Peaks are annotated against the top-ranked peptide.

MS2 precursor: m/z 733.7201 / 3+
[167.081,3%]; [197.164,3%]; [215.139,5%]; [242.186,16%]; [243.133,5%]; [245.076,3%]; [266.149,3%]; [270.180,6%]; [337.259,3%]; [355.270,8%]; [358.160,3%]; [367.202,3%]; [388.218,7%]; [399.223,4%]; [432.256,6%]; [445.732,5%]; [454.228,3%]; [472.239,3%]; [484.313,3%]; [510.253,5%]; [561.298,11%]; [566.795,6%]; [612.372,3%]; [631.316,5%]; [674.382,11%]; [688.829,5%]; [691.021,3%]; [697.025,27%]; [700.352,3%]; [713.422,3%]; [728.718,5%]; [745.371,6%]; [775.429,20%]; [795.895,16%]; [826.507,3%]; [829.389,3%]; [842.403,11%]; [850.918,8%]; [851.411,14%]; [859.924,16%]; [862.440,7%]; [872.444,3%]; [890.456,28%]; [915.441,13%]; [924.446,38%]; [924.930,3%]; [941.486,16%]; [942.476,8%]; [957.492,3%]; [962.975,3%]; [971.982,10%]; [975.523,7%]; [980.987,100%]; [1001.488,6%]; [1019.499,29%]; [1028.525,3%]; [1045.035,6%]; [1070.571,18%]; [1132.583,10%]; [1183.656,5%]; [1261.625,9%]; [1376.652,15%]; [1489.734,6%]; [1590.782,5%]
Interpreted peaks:
367.202 y7^2
862.440 y8
975.523 y9
842.403 b7
890.456 b16-H2O^2
ID: TVHVEEFVPSVIEPSFGIGR - highly likely
Modified residues: none; Monoisotopic mass: 2198.1372 Da; Precursor mass error: +0.6 ppm; Explained intensity: 9%; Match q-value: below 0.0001; From protein: Glycine--tRNA ligase (100123216, A0A7M7GBT4)

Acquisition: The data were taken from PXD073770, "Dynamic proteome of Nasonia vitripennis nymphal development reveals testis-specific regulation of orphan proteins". Material from Nasonia vitripennis was analysed. The digestion used trypsin. Analysis was carried out on Q Exactive HF.